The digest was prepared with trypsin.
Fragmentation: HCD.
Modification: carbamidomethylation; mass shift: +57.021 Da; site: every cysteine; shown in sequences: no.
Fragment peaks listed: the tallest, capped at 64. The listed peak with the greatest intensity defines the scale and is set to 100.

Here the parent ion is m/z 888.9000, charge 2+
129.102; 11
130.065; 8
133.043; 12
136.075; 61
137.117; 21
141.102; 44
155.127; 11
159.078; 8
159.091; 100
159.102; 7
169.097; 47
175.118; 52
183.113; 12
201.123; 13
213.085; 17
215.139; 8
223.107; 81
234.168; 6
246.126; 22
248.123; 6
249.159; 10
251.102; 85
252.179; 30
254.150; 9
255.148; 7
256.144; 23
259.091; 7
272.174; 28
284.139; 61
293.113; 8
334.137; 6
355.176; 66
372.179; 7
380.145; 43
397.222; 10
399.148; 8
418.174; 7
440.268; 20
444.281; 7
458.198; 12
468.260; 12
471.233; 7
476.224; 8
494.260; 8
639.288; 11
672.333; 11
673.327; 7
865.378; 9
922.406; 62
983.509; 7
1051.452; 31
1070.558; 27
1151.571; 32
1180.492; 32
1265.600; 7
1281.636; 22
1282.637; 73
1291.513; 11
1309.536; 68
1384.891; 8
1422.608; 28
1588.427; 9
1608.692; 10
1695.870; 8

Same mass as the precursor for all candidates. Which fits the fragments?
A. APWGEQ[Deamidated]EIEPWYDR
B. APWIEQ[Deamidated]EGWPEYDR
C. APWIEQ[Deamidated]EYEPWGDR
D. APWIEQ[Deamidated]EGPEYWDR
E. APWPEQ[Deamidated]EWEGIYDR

D

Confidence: confident, 99%
Fragment annotation: y1 175.118, y3 476.224, y4 639.288, y6 865.378, y7 922.406, y8 1051.452, y9 1180.492, y10 1309.536, y11 1422.608, y12 1608.692, b2 169.097, b3 355.176, b4 468.260, y10-18 1291.513, a2 141.102, a4 440.268, internal-PW-28 256.144, internal-EQ[Deamidated] 259.091, internal-PW 284.139, internal-EY 293.113, internal-IEQ[Deamidated] 372.179, internal-PWI 397.222, imm(Y) 136.075, imm(W) 159.091